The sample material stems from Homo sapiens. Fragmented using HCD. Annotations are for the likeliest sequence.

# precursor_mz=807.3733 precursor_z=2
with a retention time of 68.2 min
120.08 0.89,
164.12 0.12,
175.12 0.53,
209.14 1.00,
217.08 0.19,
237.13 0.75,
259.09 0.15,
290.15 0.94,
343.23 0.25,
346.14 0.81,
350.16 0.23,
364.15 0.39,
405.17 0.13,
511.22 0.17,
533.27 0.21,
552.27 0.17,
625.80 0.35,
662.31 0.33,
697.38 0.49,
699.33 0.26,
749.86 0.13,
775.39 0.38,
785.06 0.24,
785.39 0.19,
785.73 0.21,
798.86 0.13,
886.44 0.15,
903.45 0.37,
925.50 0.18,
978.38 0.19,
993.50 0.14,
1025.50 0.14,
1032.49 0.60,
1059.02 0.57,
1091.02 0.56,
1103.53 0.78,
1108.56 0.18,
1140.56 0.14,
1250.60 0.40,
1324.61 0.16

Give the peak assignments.
290.15 -> y(2); 120.08 -> imm F; 346.14 -> b(3)-H2O; 1103.53 -> y(9); 1032.49 -> y(8); 175.12 -> y(1); 1250.60 -> y(10); 364.15 -> b(3); 775.39 -> y(6); 903.45 -> y(7); 625.80 -> y(10)(2+); 662.31 -> y(5); 699.33 -> y(11)(2+); 533.27 -> y(4); 217.08 -> b(2); 511.22 -> b(4); 552.27 -> y(9)(2+); 1324.61 -> b(11); 798.86 -> prec-NH3(2+); 749.86 -> y(12)(2+); 405.17 -> y(3)

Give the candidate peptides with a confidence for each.
DTFFAEQIEKDDR, probability 99%

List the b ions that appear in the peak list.
b2, b3, b4 and b11.

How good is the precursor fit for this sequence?
m/z (calc) = 807.3757; error = -3.0 ppm.

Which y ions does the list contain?
y1, y2, y3, y4, y5, y6, y7, y8, y9, y10, y11 and y12.

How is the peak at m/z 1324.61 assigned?
That's b(11) at m/z 1324.61, in other words the first 11 residues (DTFFAEQIEKD), charge 1+.